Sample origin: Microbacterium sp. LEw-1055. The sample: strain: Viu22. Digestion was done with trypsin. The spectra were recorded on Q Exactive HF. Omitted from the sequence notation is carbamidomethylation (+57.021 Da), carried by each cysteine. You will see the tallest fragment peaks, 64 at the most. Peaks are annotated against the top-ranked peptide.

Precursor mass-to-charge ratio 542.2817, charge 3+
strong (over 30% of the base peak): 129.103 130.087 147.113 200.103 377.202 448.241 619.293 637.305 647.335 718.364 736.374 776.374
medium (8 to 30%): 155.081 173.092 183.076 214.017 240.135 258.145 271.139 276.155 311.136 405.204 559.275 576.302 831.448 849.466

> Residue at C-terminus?
K = lysine.

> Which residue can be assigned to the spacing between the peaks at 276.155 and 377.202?
The match is threonine (T): gap 101.047, residue mass 101.048.

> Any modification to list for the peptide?
None.

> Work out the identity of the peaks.
y1 = 147.113; y2 = 276.155; y3 = 377.202; y4 = 448.241; y5 = 576.302; y6 = 647.335; y7 = 776.374; b5 = 637.305; b6 = 736.374; y1-H2O = 129.103; y1-NH3 = 130.087; y2-H2O = 258.145; y5-NH3 = 559.275; b3-H2O = 405.204; b5-H2O = 619.293; b6-H2O = 718.364; b7-H2O = 831.448; internal AT-H2O = 155.081; internal AT = 173.092; internal AQ = 200.103; internal AQA = 271.139

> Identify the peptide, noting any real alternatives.
EHRVDVLEAQATEK
Assignment confidence: confident, 99%

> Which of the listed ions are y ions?
y1, y2, y3, y4, y5, y6 and y7.

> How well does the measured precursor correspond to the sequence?
The m/z should be 542.2812 in theory, so the error is +1.0 ppm.